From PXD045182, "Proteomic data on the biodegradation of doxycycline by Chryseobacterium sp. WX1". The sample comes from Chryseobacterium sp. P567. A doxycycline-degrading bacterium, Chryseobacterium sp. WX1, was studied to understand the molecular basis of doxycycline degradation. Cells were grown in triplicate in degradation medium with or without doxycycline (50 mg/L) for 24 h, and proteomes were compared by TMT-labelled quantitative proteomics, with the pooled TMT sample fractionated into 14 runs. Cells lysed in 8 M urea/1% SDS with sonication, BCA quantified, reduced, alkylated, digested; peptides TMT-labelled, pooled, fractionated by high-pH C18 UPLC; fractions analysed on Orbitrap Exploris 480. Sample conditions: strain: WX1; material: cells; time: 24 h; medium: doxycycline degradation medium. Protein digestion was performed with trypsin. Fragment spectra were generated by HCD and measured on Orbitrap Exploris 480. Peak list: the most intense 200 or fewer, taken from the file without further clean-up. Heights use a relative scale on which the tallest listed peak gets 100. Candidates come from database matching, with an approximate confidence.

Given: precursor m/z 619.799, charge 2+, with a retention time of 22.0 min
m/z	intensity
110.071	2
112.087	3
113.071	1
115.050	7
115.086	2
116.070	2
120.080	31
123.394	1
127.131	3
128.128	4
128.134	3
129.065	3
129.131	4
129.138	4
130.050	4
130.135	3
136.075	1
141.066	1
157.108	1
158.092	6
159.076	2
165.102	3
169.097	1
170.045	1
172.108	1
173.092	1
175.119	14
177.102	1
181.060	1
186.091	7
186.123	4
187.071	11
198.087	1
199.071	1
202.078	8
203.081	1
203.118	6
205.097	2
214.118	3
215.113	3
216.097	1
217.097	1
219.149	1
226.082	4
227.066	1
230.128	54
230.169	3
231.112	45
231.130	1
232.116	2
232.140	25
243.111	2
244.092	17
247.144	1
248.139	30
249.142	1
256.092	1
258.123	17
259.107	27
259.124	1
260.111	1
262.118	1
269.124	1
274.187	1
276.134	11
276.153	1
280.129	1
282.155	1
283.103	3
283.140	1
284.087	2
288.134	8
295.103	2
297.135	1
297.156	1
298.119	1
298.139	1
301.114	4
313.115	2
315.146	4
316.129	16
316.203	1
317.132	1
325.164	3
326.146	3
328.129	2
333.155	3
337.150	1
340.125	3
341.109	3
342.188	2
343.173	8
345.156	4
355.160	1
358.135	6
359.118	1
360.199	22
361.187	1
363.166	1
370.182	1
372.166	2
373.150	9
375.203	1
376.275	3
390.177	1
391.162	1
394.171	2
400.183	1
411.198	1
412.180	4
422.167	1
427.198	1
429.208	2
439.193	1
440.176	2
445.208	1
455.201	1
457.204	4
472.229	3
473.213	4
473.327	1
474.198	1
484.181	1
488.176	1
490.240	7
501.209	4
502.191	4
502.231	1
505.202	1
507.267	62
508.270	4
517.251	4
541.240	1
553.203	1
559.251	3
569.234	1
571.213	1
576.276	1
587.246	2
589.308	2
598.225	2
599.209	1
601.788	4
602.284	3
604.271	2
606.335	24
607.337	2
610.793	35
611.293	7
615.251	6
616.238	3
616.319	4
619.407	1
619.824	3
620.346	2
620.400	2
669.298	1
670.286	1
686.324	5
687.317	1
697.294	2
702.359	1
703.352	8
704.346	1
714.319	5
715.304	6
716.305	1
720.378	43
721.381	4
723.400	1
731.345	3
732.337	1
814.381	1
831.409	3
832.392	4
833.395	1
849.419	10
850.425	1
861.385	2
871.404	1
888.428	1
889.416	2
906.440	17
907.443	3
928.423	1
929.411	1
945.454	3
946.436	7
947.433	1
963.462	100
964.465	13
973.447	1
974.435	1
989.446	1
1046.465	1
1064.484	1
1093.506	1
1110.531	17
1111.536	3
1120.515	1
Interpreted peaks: 112.09 imm(R-NH3), 115.05 int(GG), 120.08 imm(F), 127.13 reporter, 128.13 reporter, 128.13 reporter, 129.13 reporter, 129.14 reporter, 130.14 reporter, 157.11 y1-H2O, 158.09 y1-NH3, 159.08 int(GE-CO), 175.12 y1, 177.10 int(FG-CO), 186.12 int(NV-CO), 187.07 int(GE), 205.10 int(FG), 214.12 int(NV), 215.11 y2-NH3, 216.10 int(EN-CO), 219.15 int(VF-CO), 226.08 int(EN-H2O), 232.14 y2, 244.09 int(EN), 247.14 int(VF), 248.14 a2, 249.14 a2 13C, 258.12 b2-H2O, 259.11 b2-NH3, 260.11 b2-NH3 13C, 262.12 int(FGG), 276.13 b2, 283.10 int(GEN-H2O), 301.11 int(GEN), 315.15 b3-H2O, 316.13 b3-NH3, 317.13 b3-NH3 13C, 333.16 b3, 342.19 y3-H2O, 343.17 y3-NH3, 358.14 int(GGEN), 360.20 y3, 361.19 int(NVF), 372.17 b4-H2O, 373.15 b4-NH3, 375.20 int(VFQ), 390.18 b4, 391.16 int(FGGE), 400.18 int(GENV), 445.21 y8-NH3 2+, 490.24 y4-NH3, 501.21 b5-H2O, 502.19 b5-NH3, 507.27 y4, 508.27 y4 13C, 589.31 y5-NH3, 606.34 y5, 607.34 y5 13C, 610.79 p-H2O 2+, 611.29 p-H2O 2+ 13C, 615.25 b6-H2O, 616.24 b6-NH3, 703.35 y6-NH3, 714.32 b7-H2O, 715.30 b7-NH3, 716.31 b7-NH3 13C, 720.38 y6, 721.38 y6 13C, 732.34 b7, 831.41 y7-H2O, 832.39 y7-NH3, 833.40 y7-NH3 13C, 849.42 y7, 850.43 y7 13C, 861.39 b8-H2O, 888.43 y8-H2O, 889.42 y8-NH3, 906.44 y8, 907.44 y8 13C, 945.45 y9-H2O, 946.44 y9-NH3, 947.43 y9-NH3 13C, 963.46 y9, 964.47 y9 13C, 989.45 b9-H2O, 1046.47 b10-H2O, 1064.48 b10, 1093.51 y10-NH3, 1110.53 y10, 1111.54 y10 13C
Possible sequences:
#1 QFGGENVFQGR [0.99]
Explained intensity: 71%
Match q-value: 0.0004